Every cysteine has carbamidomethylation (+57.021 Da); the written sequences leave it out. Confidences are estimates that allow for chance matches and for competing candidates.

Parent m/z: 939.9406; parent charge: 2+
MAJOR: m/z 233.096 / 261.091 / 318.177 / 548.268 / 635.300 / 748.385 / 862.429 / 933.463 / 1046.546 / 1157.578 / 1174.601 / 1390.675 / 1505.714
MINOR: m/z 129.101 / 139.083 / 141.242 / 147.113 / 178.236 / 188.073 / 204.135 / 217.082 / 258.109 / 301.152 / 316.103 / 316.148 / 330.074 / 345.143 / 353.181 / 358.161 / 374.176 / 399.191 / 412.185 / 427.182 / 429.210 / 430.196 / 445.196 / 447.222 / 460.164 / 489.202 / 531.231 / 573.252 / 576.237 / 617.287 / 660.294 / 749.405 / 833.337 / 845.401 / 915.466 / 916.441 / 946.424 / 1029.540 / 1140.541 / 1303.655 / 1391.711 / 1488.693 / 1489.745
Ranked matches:
1. MELDSEQLANLSTENGK | 0.99
Formula: C76H127N21O32S | Precursor mass error: -0.5 ppm | Intensity explained: 90% | Cleavages seen: 15 of 16 | Protein: Elongation factor Ts, mitochondrial (LOC113493195, A0A7E5VEY4) | Order taken from the database: M1-E2
Annotation: 129.101 = y1-H2O, 147.113 = y1, 204.135 = y2, 217.082 = internal SE, 233.096 = a2, 258.109 = internal EQ, 261.091 = b2, 301.152 = y3-NH3, 316.148 = internal LDS, 318.177 = y3, 345.143 = internal SEQ, 358.161 = internal ELD, 374.176 = b3, 429.210 = y4-H2O, 430.196 = y4-NH3, 445.196 = internal ELDS, 447.222 = y4, 489.202 = b4, 548.268 = y5, 576.237 = b5, 617.287 = y6-H2O, 635.300 = y6, 748.385 = y7, 833.337 = b7, 845.401 = y8-NH3, 862.429 = y8, 915.466 = y9-H2O, 916.441 = y9-NH3, 933.463 = y9, 946.424 = b8, 1046.546 = y10, 1157.578 = y11-NH3, 1174.601 = y11, 1303.655 = y12, 1390.675 = y13, 1488.693 = y14-NH3, 1505.714 = y14

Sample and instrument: Organisms in this study: Spodoptera frugiperda and Trichoplusia ni. Sample details: strain: High Five; material: cells; extract: tryptic peptides, high pH reversed-phase prefractionated; method: MaxQuant Andromeda peak list, HCD FTMS. Digestion was done with trypsin. These are deconvoluted peaks, so an ion of higher charge, the precursor included, can appear at its 1+ m/z.